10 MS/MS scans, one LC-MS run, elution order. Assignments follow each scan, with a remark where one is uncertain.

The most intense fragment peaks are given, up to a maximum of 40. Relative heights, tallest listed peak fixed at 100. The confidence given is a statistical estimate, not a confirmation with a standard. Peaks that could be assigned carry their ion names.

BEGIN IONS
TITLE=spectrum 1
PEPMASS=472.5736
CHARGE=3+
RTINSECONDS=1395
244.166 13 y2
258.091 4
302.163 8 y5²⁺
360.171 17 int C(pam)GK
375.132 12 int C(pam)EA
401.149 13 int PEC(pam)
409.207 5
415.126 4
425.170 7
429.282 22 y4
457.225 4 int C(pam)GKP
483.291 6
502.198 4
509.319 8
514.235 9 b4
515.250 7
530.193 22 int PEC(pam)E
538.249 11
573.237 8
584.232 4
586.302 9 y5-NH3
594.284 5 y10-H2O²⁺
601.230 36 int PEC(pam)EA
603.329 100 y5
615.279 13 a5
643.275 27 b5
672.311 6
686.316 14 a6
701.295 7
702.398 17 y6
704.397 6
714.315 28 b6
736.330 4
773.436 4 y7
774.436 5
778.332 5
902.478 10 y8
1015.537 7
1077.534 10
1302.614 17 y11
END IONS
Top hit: LPEC(pam)EAVC(pam)GKPK, probability 99%
Mods: propionamide on C4 and propionamide on C8 | Molecular formula: C60H102N16O19S2 | Mass error: +2.9 ppm

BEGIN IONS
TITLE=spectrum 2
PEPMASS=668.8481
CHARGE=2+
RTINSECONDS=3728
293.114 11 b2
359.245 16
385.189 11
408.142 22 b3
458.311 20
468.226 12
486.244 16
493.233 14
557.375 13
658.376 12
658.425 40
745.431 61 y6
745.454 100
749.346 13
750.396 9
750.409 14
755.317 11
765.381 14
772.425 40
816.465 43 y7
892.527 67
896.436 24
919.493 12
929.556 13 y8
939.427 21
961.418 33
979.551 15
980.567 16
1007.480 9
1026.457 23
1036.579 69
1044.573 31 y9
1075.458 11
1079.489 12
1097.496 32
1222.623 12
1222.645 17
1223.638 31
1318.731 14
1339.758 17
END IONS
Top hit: YEDLAPC(pam)ITLK, probability 90%
Mods: propionamide on C7 | Molecular formula: C60H97N13O19S | Mass error: +5.4 ppm | Protein: Tripeptidyl-peptidase 2 (TPP2, P29144)

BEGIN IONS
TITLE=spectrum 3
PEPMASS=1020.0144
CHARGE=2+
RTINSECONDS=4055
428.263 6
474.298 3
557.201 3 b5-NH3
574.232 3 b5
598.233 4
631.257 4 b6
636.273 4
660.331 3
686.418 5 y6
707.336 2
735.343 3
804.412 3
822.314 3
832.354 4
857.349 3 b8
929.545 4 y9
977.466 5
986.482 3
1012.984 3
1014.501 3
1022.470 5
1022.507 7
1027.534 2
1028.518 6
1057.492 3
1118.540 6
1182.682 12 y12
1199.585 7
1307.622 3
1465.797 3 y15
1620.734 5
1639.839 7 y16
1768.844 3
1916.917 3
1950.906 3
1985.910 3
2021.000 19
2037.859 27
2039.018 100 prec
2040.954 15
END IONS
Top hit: QAAEC(pam)GPEPGVSGVGELIVR, probability 90%
Mods: propionamide on C5 | Molecular formula: C86H143N25O30S | Mass error: -0.5 ppm | Protein: Retinol dehydrogenase 14 (RDH14, Q9HBH5)

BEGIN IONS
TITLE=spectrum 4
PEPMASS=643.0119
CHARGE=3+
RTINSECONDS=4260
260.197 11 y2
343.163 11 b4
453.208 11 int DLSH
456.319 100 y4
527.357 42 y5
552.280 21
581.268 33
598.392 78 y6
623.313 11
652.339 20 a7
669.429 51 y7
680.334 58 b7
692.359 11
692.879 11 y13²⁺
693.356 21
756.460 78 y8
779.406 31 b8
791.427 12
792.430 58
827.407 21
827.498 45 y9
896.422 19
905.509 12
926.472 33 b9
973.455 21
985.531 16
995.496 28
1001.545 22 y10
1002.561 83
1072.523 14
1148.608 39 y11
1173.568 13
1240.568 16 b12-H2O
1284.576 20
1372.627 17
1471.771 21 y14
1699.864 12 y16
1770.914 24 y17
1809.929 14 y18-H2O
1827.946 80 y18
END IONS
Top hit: VGADLSHVFC(pam)ASAAAPVIK, probability 99%
Mods: propionamide on C10 | Molecular formula: C86H139N23O25S | Mass error: +5.5 ppm | Protein: ATP-dependent (S)-NAD(P)H-hydrate dehydratase (NAXD, Q8IW45)

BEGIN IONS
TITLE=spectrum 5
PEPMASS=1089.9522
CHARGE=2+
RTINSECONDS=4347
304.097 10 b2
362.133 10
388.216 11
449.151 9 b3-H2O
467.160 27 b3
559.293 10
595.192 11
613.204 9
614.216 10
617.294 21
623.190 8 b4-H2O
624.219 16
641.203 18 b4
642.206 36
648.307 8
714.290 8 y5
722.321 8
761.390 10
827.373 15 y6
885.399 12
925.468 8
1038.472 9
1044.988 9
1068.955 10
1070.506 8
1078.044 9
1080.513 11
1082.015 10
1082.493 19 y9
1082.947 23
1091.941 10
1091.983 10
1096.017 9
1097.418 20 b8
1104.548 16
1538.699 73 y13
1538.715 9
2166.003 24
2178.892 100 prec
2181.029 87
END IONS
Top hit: EC(pam)YC(pam)PPDFPSALYC(pam)DSR, probability 90%
Mods: propionamide on C2, propionamide on C4 and propionamide on C14 | Molecular formula: C94H135N23O31S3 | Mass error: +1.9 ppm | Protein: Prolargin (PRELP, P51888)

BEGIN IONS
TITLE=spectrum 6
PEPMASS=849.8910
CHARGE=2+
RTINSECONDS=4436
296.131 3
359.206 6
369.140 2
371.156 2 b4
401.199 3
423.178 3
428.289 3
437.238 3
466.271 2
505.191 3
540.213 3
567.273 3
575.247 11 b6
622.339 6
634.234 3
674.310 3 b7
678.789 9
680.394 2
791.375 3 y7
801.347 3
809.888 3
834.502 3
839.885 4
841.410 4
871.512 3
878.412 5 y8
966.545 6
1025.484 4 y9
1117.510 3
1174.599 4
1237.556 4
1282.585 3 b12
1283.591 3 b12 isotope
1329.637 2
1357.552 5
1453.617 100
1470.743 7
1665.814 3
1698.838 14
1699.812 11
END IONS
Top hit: DPGTGFVFSC(pam)LSGQGR, probability 90%
Mods: propionamide on C10 | Molecular formula: C73H111N21O24S | Mass error: -9.2 ppm | Protein: Paladin (PALD1, Q9ULE6)

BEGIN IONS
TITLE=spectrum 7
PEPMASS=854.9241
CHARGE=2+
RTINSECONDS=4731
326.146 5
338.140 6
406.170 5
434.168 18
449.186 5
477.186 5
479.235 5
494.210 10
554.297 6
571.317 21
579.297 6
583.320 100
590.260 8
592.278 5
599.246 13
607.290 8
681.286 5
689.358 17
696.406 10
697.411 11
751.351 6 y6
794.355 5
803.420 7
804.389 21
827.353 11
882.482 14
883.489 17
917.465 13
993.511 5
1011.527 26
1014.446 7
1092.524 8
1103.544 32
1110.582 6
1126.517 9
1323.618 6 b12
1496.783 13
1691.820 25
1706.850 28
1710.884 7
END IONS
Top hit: LTGM(ox)PDLTLSFMNPR, probability 55%; none of these, probability 45%

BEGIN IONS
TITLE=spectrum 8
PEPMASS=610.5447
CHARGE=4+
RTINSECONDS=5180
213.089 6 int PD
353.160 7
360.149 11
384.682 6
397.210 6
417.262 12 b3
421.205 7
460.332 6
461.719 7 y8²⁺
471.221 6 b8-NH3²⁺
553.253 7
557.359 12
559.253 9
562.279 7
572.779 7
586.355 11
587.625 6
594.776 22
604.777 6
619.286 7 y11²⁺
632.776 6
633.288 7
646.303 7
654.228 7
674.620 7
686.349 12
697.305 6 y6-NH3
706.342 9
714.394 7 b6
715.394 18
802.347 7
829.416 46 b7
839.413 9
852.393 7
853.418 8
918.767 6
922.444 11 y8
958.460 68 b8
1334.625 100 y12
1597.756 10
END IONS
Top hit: LRFPAEDEFPDLSAHNNHMAK, probability 90%
Mods: none | Molecular formula: C107H159N31O33S | Mass error: +2.4 ppm | Protein: Creatine kinase B-type (CKB, P12277)

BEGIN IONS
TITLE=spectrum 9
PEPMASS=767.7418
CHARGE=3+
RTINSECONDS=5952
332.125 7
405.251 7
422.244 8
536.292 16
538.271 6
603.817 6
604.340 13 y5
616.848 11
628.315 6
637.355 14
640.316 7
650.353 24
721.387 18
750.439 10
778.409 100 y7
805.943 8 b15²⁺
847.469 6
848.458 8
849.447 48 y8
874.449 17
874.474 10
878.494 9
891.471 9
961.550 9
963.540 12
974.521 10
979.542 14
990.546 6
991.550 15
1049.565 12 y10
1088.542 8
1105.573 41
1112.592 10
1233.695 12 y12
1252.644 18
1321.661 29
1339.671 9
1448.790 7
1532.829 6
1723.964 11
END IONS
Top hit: (pyro)-QNM(ox)KDLILLLATVASSVPNFK, probability 90%
Mods: cyclisation to pyroglutamate on the N-terminus and oxidation on M3 | Molecular formula: C104H173N25O31S | Mass error: -18.0 ppm | Protein: Cytidine and dCMP deaminase domain-containing protein 1 (CDADC1, Q9BWV3)

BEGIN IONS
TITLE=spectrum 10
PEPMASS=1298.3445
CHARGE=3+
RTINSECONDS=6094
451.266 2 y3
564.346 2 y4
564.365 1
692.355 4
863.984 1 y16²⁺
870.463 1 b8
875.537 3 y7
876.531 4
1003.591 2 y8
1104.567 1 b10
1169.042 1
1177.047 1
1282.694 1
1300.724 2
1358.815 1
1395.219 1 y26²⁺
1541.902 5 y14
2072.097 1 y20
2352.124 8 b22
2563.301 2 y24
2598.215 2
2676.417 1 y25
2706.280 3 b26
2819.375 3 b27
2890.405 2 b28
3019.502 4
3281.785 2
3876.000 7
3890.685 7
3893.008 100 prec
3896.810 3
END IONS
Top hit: DVLKEEGVSFLINTFEGGGC(pam)GQPSGILAQPTLLYLR, probability 90%
Mods: propionamide on C20 | Molecular formula: C175H278N44O54S | Mass error: +0.9 ppm | Protein: DNA-dependent protein kinase catalytic subunit (PRKDC, P78527)

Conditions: The sample comes from Homo sapiens. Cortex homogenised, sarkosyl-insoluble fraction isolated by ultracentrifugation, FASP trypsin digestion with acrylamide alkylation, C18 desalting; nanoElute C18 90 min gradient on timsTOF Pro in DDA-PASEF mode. Digestion protease: trypsin. These spectra were measured on timsTOF Pro.